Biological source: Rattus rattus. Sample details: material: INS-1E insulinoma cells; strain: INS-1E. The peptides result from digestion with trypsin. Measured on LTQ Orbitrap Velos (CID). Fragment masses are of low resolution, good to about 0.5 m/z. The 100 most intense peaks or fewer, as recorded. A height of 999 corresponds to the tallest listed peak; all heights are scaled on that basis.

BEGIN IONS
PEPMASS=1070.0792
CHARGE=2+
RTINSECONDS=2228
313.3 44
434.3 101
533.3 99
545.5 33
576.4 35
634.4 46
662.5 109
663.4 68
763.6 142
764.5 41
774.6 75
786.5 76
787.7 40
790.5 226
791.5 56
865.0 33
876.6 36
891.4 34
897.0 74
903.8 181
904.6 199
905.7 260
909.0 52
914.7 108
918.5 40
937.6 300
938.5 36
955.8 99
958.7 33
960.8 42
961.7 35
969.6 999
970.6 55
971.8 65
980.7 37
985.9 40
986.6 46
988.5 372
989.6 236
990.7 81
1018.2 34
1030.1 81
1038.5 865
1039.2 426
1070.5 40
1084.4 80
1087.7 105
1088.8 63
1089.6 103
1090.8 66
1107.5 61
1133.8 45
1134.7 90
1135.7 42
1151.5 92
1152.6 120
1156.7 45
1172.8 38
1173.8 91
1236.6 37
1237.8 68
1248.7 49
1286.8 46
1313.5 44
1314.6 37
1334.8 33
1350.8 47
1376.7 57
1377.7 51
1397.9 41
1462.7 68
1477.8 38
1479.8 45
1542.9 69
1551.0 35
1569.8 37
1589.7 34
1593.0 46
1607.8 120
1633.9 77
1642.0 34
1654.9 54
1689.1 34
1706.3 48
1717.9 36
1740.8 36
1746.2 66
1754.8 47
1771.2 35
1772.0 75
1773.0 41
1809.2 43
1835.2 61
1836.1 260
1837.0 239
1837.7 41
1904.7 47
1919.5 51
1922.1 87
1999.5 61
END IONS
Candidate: [iTRAQ8plex]-EVEQLM[Oxidation]TPQK[iTRAQ8plex]QPS
Assignment confidence: 99%
Competing matches: none close
Modified residues: an iTRAQ 8-plex tag on the N-terminus, oxidation on M6 and an iTRAQ 8-plex tag on K10
Molecular formula: C78[13C]14H155N23[15N]2O30S
Calculated mass: 2138.1503 Da
Precursor error: -3.0 ppm
Matched intensity: 25%
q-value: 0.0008
Source protein: Fatty-acid amide hydrolase 1 (Faah, P97612)
Neutral mass: 2138.144 Da
Order not fixed by the main ion series: Q11-S13
Explained peaks:
* 434.3 = b1
* 533.3 = b2
* 545.5 = y7²⁺
* 634.4 = a3
* 662.5 = b3
* 763.6 = y4
* 764.5 = y4 iso1
* 790.5 = b4
* 791.5 = b4 iso1
* 891.4 = y5
* 903.8 = b5
* 988.5 = y6
* 989.6 = y6 iso1
* 1089.6 = y7
* 1090.8 = y7 iso1
* 1134.7 = b7-NH3
* 1135.7 = b7-NH3 iso1
* 1151.5 = b7
* 1236.6 = y8
* 1248.7 = b8
* 1376.7 = b9
* 1377.7 = b9 iso1
* 1477.8 = y10
* 1589.7 = y11-NH3
* 1809.2 = b10